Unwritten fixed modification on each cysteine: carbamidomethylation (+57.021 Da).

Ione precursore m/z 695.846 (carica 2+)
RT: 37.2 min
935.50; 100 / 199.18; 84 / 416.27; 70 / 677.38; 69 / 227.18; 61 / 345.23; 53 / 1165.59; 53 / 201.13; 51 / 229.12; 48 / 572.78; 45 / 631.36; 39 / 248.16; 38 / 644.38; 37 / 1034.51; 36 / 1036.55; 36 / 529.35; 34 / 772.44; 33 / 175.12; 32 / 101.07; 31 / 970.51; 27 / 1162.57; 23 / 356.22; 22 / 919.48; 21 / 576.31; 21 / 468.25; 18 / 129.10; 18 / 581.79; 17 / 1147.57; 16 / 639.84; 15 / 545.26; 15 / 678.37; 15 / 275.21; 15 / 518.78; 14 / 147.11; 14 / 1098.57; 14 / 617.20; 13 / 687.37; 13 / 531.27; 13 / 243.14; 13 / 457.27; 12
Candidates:
* VEQDM(+15.99)QDIAGLR - 0.99
Formula: C56H95N17O22S
Theoretical neutral mass: 1389.6558 Da
Cleavages seen: 9 of 11
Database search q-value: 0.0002
Order not shown by the fragments: V1-E2, G10-L11
Peak labels: 175.12 [y1], 345.23 [y3], 416.27 [y4], 529.35 [y5], 644.38 [y6], 772.44 [y7], 919.48 [y8], 1034.51 [y9], 1162.57 [y10], 581.79 [y10^2+], 229.12 [b2], 970.51 [y9-CH4SO], 1098.57 [y10-CH4SO], 572.78 [y10-H2O^2+], 201.13 [a2], 101.07 [imm Q]
Further peaks fit a co-eluting peptide: ILETPYVGEDKK (2+, m/z 696.38): 147.11 [y1], 227.18 [b2], 275.21 [y2], 356.22 [b3], 457.27 [b4], 576.31 [y5], 935.50 [y8], 1036.55 [y9], 1165.59 [y10]

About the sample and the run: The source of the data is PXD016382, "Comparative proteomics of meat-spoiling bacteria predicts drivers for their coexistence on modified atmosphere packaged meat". Recorded for this sample: material: bacterial cells; medium: meat simulation medium; time: exponential growth phase. Protein cleavage by trypsin. Which instrument and fragmentation? Q Exactive HF-X and HCD.